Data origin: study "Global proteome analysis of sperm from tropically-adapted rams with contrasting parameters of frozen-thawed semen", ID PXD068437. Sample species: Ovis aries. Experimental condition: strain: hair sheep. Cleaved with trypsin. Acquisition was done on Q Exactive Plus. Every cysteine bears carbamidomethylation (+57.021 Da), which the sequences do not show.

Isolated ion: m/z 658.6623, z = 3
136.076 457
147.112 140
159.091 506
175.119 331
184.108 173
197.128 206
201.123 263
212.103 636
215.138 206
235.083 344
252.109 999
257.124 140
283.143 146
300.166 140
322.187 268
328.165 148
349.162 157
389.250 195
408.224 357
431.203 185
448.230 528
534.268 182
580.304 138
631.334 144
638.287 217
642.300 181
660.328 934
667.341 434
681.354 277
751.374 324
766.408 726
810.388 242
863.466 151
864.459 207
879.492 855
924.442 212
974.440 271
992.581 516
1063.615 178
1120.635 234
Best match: DIQSHGIIWNETEYLR
Reliability: 99%
Theoretical neutral mass: 1972.9643 Da
Precursor error: +0.4 ppm
Neutral mass: 1972.965 Da
Assigned peaks: 136.08 -> imm. Y, 159.09 -> imm. W, 175.12 -> y1, 201.12 -> a2, 580.30 -> y4, 638.29 -> b6, 660.33 -> y10-NH3^2+, 681.35 -> y5, 751.37 -> b7, 810.39 -> y6, 864.46 -> b8, 924.44 -> y7